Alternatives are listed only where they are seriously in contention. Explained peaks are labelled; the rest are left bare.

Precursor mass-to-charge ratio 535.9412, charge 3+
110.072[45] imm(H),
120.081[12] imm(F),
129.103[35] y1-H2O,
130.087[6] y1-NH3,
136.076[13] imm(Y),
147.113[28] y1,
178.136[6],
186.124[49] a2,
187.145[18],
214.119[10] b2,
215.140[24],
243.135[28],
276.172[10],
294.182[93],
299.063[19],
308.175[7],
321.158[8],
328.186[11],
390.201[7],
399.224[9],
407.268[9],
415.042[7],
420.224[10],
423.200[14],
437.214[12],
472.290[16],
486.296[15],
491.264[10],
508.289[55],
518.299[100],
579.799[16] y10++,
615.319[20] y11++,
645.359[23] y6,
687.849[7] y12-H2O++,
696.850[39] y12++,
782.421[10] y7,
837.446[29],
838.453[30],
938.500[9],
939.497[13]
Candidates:
- NVYATQFHPEKSGK [highly likely, 90%]
Elemental formula: C72H108N20O22
Monoisotopic mass: 1604.7947 Da
Precursor mass error: +4.4 ppm
Matched intensity: 36%
Cleavages seen: 6 of 13
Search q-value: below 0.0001
Species: Methanococcus maripaludis
Precursor neutral mass: 1604.802 Da

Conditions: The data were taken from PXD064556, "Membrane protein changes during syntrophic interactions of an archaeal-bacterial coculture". Organisms in this study: Nitratidesulfovibrio vulgaris str. Hildenborough and Methanococcus maripaludis S2. Sample conditions: treatment: monoculture; material: whole cells; medium: CCMA medium, anaerobic, 37 °C; time: stationary phase. For digestion, trypsin was used. Which instrument and fragmentation? Orbitrap Exploris 480 and HCD.